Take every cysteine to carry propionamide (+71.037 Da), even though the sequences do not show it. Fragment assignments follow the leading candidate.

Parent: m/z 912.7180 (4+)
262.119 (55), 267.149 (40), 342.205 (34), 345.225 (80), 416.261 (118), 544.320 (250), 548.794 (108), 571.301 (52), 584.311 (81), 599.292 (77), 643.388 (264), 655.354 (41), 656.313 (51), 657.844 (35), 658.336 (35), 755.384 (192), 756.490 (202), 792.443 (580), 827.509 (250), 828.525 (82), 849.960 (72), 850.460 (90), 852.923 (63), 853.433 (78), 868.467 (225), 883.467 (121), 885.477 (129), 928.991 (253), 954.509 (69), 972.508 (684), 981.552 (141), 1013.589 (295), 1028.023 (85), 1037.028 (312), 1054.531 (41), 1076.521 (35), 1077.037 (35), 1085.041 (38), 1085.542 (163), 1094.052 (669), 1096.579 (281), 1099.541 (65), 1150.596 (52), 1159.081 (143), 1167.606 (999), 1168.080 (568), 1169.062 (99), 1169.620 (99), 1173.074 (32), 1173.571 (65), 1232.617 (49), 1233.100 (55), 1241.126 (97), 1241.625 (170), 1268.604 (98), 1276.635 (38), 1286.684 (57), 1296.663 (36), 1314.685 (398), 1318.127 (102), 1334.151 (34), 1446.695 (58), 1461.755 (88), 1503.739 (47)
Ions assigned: 262.119 FN internal | 342.205 LLD internal | 345.225 y3 | 416.261 y4 | 544.320 y5 | 548.794 b10²⁺ | 571.301 a5 | 584.311 b11²⁺ | 599.292 b5 | 643.388 y6 | 656.313 b6 | 657.844 b12²⁺ | 755.384 b7 | 792.443 y13²⁺ | 827.509 y8 | 849.960 y14²⁺ | 850.460 b8-H2O | 852.923 b15²⁺ | 868.467 b8 | 885.477 y15²⁺ | 928.991 y16²⁺ | 972.508 y17²⁺ | 981.552 b9 | 1013.589 y9 | 1028.023 y18-H2O²⁺ | 1037.028 y18²⁺ | 1085.041 y19-H2O²⁺ | 1085.542 y19-NH3²⁺ | 1094.052 y19²⁺ | 1096.579 b10 | 1150.596 b11-NH3 | 1159.081 y20-NH3²⁺ | 1167.606 b11 | 1232.617 y21-NH3²⁺ | 1241.126 y21²⁺ | 1241.625 y21²⁺ iso1 | 1268.604 b22²⁺ | 1276.635 y22²⁺ | 1286.684 a12 | 1296.663 b12-H2O | 1314.685 b12 | 1318.127 b23²⁺ | 1334.151 y23²⁺ | 1446.695 b25²⁺ | 1461.755 b13
Call: NVTFHGVLLDAFFNESSADWREVWALVQAGIR
Confidence in the match: very high
Also possible: none found
Calculated mass: 3646.8321 Da | Explained intensity: 82% | Bond coverage: 23 of 31 | Protein: Fatty acid synthase (FASN, P49327) | Residues the ladder does not order: N1-H5, W20-E22, G30-R32

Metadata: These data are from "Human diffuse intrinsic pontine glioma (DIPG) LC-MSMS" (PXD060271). Source organism: Homo sapiens. Whole cell lysates pulled down with anti-Flag affinity gel; eluates run on SDS-PAGE, Coomassie-stained, all bands excised and in-gel digested; LC-MS/MS on Q Exactive HF; proteins searched against human UniProt at 1% FDR. Proteins were subjected to digestion with trypsin. Fragmentation: HCD; instrument: Q Exactive HF.